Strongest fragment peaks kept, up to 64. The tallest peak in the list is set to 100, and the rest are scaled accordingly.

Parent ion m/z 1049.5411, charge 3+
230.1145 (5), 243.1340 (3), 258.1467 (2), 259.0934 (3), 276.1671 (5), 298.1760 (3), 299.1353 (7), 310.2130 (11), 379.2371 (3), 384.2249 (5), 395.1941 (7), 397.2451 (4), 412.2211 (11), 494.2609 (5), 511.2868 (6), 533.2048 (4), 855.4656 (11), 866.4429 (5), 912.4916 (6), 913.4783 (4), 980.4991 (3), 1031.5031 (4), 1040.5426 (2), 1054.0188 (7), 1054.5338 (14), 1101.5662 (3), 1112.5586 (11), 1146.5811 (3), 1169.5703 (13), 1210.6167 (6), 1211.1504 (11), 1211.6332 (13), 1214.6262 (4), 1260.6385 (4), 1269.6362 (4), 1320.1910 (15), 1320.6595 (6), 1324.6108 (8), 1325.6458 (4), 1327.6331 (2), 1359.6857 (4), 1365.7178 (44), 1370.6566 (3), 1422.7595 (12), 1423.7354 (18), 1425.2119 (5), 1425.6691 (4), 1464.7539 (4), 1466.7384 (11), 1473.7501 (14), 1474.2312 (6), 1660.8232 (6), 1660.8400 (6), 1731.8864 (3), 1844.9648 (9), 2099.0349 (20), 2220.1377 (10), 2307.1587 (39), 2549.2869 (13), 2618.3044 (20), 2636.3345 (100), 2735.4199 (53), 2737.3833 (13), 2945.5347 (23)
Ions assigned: 243.1340 internal EL; 276.1671 y2; 298.1760 internal SPL; 299.1353 b3; 310.2130 internal PLV; 384.2249 a4; 395.1941 b4-NH3; 397.2451 internal SPLV; 412.2211 b4; 494.2609 b5-NH3; 511.2868 b5; 855.4656 y7; 866.4429 y16²⁺; 980.4991 y18²⁺; 1040.5426 b10; 1054.0188 y19²⁺; 1101.5662 y20-H2O²⁺; 1112.5586 y10; 1146.5811 b22²⁺; 1210.6167 y22²⁺; 1211.6332 y11; 1359.6857 y25-NH3²⁺; 1365.7178 y13; 1464.7539 y27-NH3²⁺; 1466.7384 y14; 1660.8400 y15; 1731.8864 y16; 1844.9648 y17; 2220.1377 y20; 2307.1587 y21; 2549.2869 y23; 2618.3044 y24-H2O; 2636.3345 y24; 2735.4199 y25; 2945.5347 y27
Assignment: NSPLVSELSLFDIAH(cam)TPGVAADLSHIETR (prob. 90%)
Modified residues: carbamidomethylation on H15; Mass error: -0.9 ppm; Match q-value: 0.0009; Protein: Malate dehydrogenase (mdh2, Q7T334); Protein positions: 45-73; Species: Danio rerio; Measured neutral mass: 3145.601 Da

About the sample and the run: Organism of origin: Danio rerio. The study asks how Notch signaling affects bone regeneration after mandibular injury in zebrafish, using pharmacological Notch inhibition and conditional transgenic Notch stimulation. Proteomics of the regenerating mandible tissue was used to examine how Notch shapes the metabolic landscape of the callus. Sample conditions: material: regenerating mandible tissue. The sample was digested using trypsin. Measured on Q Exactive HF. Multiply charged fragments may be listed at their singly charged m/z, since the data were charge-deconvoluted.